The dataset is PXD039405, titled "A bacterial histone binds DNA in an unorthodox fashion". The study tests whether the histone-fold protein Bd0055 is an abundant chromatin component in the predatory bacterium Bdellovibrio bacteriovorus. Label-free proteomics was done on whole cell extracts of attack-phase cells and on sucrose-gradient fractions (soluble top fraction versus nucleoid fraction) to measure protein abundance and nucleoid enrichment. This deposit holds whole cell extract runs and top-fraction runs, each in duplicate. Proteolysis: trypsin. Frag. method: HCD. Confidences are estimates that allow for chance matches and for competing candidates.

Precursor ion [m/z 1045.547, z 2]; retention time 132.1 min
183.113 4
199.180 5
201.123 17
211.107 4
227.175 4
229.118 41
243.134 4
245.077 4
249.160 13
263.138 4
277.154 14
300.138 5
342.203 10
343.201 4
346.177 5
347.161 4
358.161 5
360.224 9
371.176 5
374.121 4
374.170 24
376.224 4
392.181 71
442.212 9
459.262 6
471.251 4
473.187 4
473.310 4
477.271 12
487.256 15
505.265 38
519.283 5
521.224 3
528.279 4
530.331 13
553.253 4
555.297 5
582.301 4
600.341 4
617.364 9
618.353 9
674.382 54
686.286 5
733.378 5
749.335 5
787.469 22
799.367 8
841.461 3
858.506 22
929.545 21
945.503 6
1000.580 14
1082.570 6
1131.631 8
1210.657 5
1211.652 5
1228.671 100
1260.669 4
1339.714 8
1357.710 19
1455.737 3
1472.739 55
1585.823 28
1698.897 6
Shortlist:
1. EVYLIDEPMAAAIGSGLNVK | 99%
Calculated mass: 2089.0765 Da; Share of listed intensity explained: 89%; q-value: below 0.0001; Source protein: Cell shape-determining protein MreB (mreB, A0A1Z3N8Z0); Taxon: Bdellovibrio bacteriovorus; Residues the ladder does not order: E1-V2, N18-K20
What each peak is: 199.18: int LI-28 | 201.12: a2 | 211.11: b2-18 | 227.18: int LI | 229.12: b2 | 245.08: int DE | 249.16: int YL-28 | 263.14: int VY | 277.15: int YL | 300.14: int PMA | 342.20: int LID | 343.20: y3-17 | 358.16: int IDE | 360.22: y3 | 371.18: int PMAA | 374.17: b3-18 | 376.22: int VYL | 392.18: b3 | 442.21: int PMAAA | 473.31: y4 | 477.27: a4 | 487.26: b4-18 | 505.27: b4 | 530.33: y5 | 555.30: int PMAAAI | 600.34: b5-18 | 617.36: y6 | 618.35: b5 | 674.38: y7 | 733.38: b6 | 787.47: y8 | 858.51: y9 | 929.55: y10 | 1000.58: y11 | 1131.63: y12 | 1210.66: y13-18 | 1211.65: y13-17 | 1228.67: y13 | 1339.71: y14-18 | 1357.71: y14 | 1455.74: b14-18 | 1472.74: y15 | 1585.82: y16 | 1698.90: y17